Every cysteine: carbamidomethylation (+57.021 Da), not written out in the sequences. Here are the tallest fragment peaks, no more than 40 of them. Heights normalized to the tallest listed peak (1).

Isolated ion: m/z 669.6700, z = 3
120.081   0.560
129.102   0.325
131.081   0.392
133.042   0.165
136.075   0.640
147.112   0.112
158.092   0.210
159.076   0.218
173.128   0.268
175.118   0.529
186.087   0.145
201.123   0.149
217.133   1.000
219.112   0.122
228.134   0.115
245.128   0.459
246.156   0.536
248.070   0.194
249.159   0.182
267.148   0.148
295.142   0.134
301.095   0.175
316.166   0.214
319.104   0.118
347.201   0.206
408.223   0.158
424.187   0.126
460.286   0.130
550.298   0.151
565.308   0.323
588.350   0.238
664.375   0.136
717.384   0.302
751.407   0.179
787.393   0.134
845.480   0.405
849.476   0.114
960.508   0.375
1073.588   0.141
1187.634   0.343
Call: SAPFASCVNLDKEQLATR
Reliability: 99%
Chemical formula: C85H139N25O29S
Calculated monoisotopic mass: 2005.9891 Da
Precursor error: -0.5 ppm
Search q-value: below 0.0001
Source protein: Exported protein (PMI1603, B4EYB7)
Organism: Proteus mirabilis
Neutral mass: 2005.988 Da
Identified fragments:
120.081 immonium F
131.081 a2
133.042 immonium C(cam)
158.092 y1-17
159.076 b2
175.118 y1
228.134 a3
301.095 internal ASC-18
316.166 internal APF
319.104 internal ASC
347.201 y3
460.286 y4
588.350 y5
717.384 y6
845.480 y7
960.508 y8
1073.588 y9
1187.634 y10

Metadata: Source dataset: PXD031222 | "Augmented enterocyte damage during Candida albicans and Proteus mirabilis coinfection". The study covers Candida albicans and Proteus mirabilis HI4320. Recorded for this sample: strain: HI4320; medium: KBM cell culture medium; treatment: none (unconditioned medium); time: 5 h. Peptides were produced with trypsin as the protease. The instrument used was Q Exactive HF.